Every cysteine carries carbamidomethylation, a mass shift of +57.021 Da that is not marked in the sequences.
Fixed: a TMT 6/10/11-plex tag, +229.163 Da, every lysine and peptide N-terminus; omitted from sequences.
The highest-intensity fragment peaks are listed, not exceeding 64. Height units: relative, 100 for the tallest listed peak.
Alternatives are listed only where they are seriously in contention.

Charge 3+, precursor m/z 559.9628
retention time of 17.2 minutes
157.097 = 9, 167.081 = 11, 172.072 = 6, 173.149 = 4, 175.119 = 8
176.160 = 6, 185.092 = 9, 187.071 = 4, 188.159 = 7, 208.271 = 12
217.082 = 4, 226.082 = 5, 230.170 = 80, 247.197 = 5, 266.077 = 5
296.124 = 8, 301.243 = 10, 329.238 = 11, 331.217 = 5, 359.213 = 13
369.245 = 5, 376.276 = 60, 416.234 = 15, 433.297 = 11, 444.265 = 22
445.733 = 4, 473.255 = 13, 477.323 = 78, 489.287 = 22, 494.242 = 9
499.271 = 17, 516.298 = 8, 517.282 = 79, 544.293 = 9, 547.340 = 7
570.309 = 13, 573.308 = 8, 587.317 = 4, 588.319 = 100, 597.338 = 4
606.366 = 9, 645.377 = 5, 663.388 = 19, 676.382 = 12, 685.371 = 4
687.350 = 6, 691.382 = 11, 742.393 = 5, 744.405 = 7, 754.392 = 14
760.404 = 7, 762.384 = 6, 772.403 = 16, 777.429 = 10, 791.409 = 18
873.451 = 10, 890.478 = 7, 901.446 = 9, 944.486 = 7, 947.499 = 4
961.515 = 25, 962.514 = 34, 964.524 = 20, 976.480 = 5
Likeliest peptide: EGTAPSENGETK
Confidence: confident
Matched intensity: 65%; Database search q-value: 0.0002; Precursor neutral mass: 1676.867 Da
Fragment annotation: 376.276 -> y1 | 477.323 -> y2 | 606.366 -> y3 | 663.388 -> y4 | 777.429 -> y5 | 359.213 -> b1 | 416.234 -> b2 | 517.282 -> b3 | 588.319 -> b4 | 685.371 -> b5 | 772.403 -> b6 | 901.446 -> b7 | 645.377 -> y4-H2O | 760.404 -> y5-NH3 | 976.480 -> y7-NH3 | 499.271 -> b3-H2O | 570.309 -> b4-H2O | 754.392 -> b6-H2O | 331.217 -> a1 | 489.287 -> a3 | 744.405 -> a6 | 873.451 -> a7 | 157.097 -> internal PS-CO | 167.081 -> internal PS-H2O | 172.072 -> internal NG | 185.092 -> internal PS | 187.071 -> internal GE | 217.082 -> internal SE | 230.170 -> tag ion

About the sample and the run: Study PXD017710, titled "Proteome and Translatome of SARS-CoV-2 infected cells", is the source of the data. Material from Homo sapiens was analysed. Sample conditions: run type: fraction series; material: cells; fraction: 1. The peptides come from proteins digested with trypsin. Instrument: Q Exactive HF, HCD.